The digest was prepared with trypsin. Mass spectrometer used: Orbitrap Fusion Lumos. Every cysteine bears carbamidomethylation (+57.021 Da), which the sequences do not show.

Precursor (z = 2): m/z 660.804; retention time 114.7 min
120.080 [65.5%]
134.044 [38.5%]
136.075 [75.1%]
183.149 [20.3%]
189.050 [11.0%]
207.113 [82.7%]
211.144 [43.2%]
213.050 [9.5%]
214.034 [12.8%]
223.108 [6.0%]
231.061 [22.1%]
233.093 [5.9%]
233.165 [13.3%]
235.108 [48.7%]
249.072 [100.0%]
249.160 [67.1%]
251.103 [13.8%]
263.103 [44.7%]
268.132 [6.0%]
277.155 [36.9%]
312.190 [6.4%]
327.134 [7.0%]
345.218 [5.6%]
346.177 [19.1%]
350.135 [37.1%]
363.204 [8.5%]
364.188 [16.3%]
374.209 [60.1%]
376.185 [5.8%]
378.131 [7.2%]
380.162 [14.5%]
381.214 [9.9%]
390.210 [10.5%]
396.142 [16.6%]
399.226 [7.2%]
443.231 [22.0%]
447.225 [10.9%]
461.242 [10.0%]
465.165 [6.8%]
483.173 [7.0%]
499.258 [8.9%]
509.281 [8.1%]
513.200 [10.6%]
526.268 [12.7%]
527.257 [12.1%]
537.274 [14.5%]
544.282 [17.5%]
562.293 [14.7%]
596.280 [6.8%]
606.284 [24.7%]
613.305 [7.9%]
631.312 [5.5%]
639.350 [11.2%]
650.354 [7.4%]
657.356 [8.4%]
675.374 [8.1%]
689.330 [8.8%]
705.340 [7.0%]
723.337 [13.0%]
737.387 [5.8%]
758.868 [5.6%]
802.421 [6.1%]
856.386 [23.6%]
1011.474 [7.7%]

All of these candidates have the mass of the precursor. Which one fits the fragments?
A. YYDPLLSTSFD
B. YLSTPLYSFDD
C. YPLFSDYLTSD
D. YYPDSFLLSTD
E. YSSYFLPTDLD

B fits best.

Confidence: 0.99
Fragment ions:
120.08 → imm. F
134.04 → y1
136.08 → imm. Y
183.15 → int. PL-CO
207.11 → int. SF-CO
211.14 → int. PL
223.11 → int. YS-CO
231.06 → y2-H2O
233.09 → int. YS-H2O
235.11 → int. SF
249.07 → y2
249.16 → a2
251.10 → int. YS
263.10 → int. FD
277.16 → b2
346.18 → b3-H2O
350.14 → int. SFD
364.19 → b3
374.21 → int. PLY
378.13 → y3-H2O
396.14 → y3
399.23 → int. LSTP
447.23 → b4-H2O
461.24 → int. PLYS
465.17 → y4-H2O
483.17 → y4
513.20 → int. YSFD
544.28 → b5-H2O
562.29 → b5
657.36 → b6-H2O
675.37 → b6
723.34 → int. PLYSFD
856.39 → y7